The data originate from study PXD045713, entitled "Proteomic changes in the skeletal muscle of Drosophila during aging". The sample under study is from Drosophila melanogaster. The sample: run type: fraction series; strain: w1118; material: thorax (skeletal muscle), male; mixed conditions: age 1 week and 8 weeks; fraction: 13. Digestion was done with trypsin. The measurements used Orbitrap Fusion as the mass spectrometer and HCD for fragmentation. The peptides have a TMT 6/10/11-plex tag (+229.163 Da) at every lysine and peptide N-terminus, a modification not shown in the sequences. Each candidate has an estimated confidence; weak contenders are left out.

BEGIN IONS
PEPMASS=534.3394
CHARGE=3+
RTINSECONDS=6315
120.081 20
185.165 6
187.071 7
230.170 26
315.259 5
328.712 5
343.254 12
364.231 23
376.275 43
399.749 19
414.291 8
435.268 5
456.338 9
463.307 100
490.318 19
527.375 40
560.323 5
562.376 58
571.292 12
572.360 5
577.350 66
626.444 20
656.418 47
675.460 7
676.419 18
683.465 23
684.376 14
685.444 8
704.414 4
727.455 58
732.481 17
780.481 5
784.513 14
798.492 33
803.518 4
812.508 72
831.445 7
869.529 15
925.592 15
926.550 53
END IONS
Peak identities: 230.17 [whole tag], 315.26 [a1], 343.25 [b1], 376.28 [y1], 456.34 [b2], 490.32 [y2], 527.38 [b3], 560.32 [y3-NH3], 577.35 [y3], 626.44 [b4], 676.42 [y4], 683.47 [b5], 784.51 [a6], 812.51 [b6], 925.59 [b7]
ID: ILAVGELVSNK (0.99)
Elemental formula: C67[13C]8H131N15[15N]2O20; Precursor mass error: -0.1 ppm; Share of listed intensity explained: 42%; Bond coverage: 10 of 10